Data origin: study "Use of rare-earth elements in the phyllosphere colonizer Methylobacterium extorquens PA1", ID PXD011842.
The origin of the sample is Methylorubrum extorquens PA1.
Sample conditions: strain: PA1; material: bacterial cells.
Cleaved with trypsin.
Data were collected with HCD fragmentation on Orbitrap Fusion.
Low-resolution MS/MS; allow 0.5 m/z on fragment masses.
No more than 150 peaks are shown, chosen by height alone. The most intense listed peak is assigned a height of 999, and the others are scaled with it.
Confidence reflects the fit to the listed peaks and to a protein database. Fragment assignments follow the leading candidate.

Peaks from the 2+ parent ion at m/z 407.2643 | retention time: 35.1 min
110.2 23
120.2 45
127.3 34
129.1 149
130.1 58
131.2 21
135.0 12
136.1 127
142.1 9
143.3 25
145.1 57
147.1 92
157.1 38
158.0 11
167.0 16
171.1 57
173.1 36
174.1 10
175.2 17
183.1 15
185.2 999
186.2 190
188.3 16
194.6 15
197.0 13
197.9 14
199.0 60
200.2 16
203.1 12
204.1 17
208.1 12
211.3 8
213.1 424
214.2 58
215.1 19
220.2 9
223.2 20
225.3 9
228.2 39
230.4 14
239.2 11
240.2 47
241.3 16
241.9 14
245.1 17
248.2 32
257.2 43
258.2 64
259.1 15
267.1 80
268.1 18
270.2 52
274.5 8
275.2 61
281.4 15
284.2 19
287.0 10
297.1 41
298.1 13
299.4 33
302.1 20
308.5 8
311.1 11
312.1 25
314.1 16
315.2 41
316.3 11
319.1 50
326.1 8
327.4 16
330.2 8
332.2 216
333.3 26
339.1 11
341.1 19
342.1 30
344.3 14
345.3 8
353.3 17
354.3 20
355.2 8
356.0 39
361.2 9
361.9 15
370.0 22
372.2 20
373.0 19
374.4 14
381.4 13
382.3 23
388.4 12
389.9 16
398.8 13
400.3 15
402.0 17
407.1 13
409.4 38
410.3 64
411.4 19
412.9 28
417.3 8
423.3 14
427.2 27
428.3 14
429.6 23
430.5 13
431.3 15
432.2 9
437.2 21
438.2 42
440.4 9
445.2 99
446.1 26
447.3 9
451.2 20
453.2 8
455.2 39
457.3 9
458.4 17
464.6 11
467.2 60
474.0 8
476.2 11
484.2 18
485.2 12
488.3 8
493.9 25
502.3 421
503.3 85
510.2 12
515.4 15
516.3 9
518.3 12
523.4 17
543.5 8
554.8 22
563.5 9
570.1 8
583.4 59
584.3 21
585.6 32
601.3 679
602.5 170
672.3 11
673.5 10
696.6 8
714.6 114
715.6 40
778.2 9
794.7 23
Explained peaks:
147.1: y1+ +K
275.2: y2+ +Q
332.2: y3+ +G
445.2: y4+ +L
502.3: y5+ +G
601.3: y6+ +V
714.6: y7+ +L
213.1: b2+ +VL
129.1: y1-H2O+
257.2: y2-H2O+
258.2: y2-NH3+
315.2: y3-NH3+
185.2: a2+
446.1: y4+ 13C
503.3: y5+ 13C
602.5: y6+ 13C
715.6: y7+ 13C
Peptide matches: {"VLVGLGQK": 0.99}
PTMs: none
Elemental formula: C37H68N10O10
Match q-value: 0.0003
Protein match: Phosphatidylserine decarboxylase proenzyme (psd, A0AAX3WEI2)
Protein positions: 207-214